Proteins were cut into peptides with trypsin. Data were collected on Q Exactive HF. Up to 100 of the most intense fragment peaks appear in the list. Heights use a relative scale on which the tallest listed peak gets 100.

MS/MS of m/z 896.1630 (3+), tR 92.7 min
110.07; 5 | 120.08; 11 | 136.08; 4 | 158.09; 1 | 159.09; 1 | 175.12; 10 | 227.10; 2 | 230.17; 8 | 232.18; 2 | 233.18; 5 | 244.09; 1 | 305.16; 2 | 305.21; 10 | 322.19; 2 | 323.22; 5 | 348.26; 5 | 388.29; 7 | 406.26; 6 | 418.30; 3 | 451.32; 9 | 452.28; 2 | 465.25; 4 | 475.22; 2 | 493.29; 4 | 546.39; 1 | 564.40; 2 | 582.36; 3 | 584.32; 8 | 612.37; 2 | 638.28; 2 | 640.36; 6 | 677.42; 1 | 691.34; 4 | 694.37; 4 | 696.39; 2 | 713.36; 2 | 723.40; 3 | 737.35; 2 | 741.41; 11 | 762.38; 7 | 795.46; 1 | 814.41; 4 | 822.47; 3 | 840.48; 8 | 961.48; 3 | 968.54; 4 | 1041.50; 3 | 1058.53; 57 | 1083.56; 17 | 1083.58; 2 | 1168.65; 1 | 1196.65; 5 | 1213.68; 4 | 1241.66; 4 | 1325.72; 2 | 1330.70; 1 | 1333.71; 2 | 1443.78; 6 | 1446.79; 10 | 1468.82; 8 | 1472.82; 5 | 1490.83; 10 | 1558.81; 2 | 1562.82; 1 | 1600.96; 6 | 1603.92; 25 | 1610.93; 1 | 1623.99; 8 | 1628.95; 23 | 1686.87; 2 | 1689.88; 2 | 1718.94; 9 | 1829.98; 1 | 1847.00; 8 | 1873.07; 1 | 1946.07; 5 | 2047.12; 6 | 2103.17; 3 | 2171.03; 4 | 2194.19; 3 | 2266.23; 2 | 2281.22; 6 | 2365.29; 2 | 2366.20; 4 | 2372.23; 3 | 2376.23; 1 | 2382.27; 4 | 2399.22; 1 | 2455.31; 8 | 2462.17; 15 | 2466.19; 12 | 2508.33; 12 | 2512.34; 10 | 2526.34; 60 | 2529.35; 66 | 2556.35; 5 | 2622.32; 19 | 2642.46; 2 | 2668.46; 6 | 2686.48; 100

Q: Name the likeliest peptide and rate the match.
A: [TMTpro]-TSFTVQDLK[TMTpro]PFTEYVFR
Est. probability: 0.99
Next best: nothing close

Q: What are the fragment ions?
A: {"120.08": "F immonium", "136.08": "Y immonium", "158.09": "y1-NH3", "175.12": "y1", "305.16": "y2-NH3", "305.21": "whole tag", "322.19": "y2", "406.26": "b1", "475.22": "internal PFTE", "493.29": "b2", "584.32": "y4", "612.37": "a3", "638.28": "internal PFTEY", "640.36": "b3", "713.36": "y5", "723.40": "b4-H2O", "737.35": "internal PFTEYV", "741.41": "b4", "814.41": "y6", "822.47": "b5-H2O", "840.48": "b5", "961.48": "y7", "968.54": "b6", "1041.50": "y8-NH3", "1058.53": "y8", "1083.56": "b7", "1168.65": "a8", "1196.65": "b8", "1472.82": "y9-H2O", "1490.83": "y9", "1600.96": "a9", "1603.92": "y10", "1610.93": "b9-H2O", "1628.95": "b9", "1718.94": "y11", "1829.98": "y12-NH3", "1847.00": "y12", "1873.07": "b11", "1946.07": "y13", "2047.12": "y14", "2103.17": "b13", "2194.19": "y15", "2266.23": "b14", "2281.22": "y16", "2365.29": "b15", "2686.48": "precursor"}

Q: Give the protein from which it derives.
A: Interleukin-6 receptor subunit beta (Il6st, P40190), residues 281 to 297.